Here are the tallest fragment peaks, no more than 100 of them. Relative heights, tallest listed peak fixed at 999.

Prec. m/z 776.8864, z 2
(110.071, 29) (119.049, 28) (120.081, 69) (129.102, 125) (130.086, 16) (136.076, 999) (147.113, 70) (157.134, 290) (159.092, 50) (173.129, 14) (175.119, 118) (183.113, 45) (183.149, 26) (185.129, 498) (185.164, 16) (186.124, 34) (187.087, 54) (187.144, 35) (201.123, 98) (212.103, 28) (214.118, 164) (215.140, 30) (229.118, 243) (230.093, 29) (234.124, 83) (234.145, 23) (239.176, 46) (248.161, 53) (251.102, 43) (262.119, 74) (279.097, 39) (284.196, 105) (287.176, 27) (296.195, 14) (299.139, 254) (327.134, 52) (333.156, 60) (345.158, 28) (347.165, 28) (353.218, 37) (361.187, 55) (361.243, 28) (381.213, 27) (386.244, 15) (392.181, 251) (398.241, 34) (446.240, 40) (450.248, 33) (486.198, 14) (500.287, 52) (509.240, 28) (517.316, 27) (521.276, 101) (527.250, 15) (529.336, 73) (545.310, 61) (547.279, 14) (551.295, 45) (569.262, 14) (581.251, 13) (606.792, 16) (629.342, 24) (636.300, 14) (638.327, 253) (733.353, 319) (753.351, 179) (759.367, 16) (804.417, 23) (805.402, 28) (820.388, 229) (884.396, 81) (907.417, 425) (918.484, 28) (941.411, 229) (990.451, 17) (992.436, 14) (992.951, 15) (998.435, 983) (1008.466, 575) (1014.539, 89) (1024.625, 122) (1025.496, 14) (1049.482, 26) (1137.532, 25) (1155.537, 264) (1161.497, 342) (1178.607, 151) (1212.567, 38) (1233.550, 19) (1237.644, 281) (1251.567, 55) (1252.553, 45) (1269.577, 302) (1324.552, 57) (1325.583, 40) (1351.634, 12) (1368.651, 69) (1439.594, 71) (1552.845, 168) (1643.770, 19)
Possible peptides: {"ALVNFTSSPDC[+57.0215]LTK": "secure, 99%"}
Mods: carbamidomethylation on C11 | Precursor mass error: -1.3 ppm | Matched intensity: 37% | Bond coverage: 12 of 13 | Protein: Importin N-terminal domain-containing protein (NEMVEDRAFT_v1g30364, A7RIM5) | Protein positions: 26-39 | Measured neutral mass: 1551.758 Da
Annotated peaks: 147.11 y1; 248.16 y2; 361.24 y3; 521.28 y4; 636.30 y5; 733.35 y6; 820.39 y7; 907.42 y8; 1008.47 y9; 1155.54 y10; 1269.58 y11; 1368.65 y12; 185.13 b2; 284.20 b3; 398.24 b4; 545.31 b5; 129.10 y1-H2O; 130.09 y1-NH3; 990.45 y9-H2O; 1137.53 y10-H2O; 569.26 y10-H2O^2+; 1251.57 y11-H2O; 1252.55 y11-NH3; 1351.63 y12-NH3; 381.21 b4-NH3; 157.13 a2; 517.32 a5; 361.19 int VNF; 486.20 int PDC[+57.0215]L; 120.08 Imm-F

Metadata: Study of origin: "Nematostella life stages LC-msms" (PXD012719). The sample derives from Nematostella vectensis. Protease for the digest: trypsin. Measurements were performed with Q Exactive as the instrument. These are deconvoluted peaks, so an ion of higher charge, the precursor included, can appear at its 1+ m/z.